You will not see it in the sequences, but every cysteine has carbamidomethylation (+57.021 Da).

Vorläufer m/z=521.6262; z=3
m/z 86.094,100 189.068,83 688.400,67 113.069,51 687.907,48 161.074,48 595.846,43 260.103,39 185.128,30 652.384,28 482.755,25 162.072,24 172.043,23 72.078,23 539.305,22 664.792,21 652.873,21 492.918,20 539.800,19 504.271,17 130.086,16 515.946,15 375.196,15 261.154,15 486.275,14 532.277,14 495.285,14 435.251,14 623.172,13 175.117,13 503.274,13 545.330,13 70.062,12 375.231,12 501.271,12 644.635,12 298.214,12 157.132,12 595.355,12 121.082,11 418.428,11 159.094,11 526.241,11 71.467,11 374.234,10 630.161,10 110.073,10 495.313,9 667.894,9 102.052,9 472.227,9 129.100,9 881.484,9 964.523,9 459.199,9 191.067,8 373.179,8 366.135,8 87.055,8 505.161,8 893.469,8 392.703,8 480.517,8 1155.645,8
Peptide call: GMALLLAEFDKINK [99%]
Calculated mass: 1561.8538 Da; Bonds covered: 8 of 13; Source protein: ATP synthase 24 kDa subunit (L484_005188, W9QC63); Position in protein: 268-281; Residues whose order the peaks leave open: G1-M2, E8-K11, N13-K14
Explained peaks:
261.154 → y2
374.234 → y3
893.469 → y7
964.523 → y8
482.755 → y8++
539.305 → y9++
595.846 → y10++
652.384 → y11++
687.907 → y12++
189.068 → b2
260.103 → b3
486.275 → b5
130.086 → y1-NH3
161.074 → a2
515.946 → precursor-NH3+++
157.132 → int. AL-CO
185.128 → int. AL
298.214 → int. ALL
86.094 → imm(L/I)
87.055 → imm(N)

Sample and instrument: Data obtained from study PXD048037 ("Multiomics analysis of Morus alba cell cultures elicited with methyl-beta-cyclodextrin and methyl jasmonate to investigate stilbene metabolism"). Organism of origin: Morus alba. Sample conditions: material: suspension culture cells; extract: total protein, phenol extraction, tryptic digest. Peptides were produced with trypsin as the protease. Instrument used: 6550 iFunnel Q-TOF LC/MS. Fragmentation used: CID.